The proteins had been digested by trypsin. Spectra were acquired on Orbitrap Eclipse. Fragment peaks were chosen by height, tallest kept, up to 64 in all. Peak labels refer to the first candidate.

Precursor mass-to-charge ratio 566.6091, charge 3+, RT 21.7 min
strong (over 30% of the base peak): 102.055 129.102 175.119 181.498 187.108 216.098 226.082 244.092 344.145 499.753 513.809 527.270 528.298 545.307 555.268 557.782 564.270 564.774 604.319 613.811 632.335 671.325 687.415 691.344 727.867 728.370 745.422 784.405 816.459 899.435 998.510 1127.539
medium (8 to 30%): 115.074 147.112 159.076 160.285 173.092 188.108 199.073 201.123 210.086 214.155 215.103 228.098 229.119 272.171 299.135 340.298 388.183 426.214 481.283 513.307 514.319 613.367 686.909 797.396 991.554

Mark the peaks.
y11^2+ 671.325 | y7 899.435 | b2 244.092 | a2 216.098 | y12^2+ isotope 728.370 | y12^2+ 727.867 | y8^2+ 499.753 | y9 1127.539 | int. DVE 344.145 | y9^2+ isotope 564.774 | y8 998.510 | y9^2+ 564.270 | y4 527.270 | y10^2+ 613.811 | y6 784.405 | b2-H2O 226.082 | y1 175.119 | y9-H2O^2+ 555.268 | imm(E) 102.055 | y3 426.214

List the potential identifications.
NEIDVEVDEKTHNR
Certainty: 99%
Probable second peptide in the scan: ASSAALSPSVSR/2 at m/z 566.80, with b2 159.076 | b5 388.183 | y5 545.307 | y6 632.335 | y7 745.422 | y8 816.459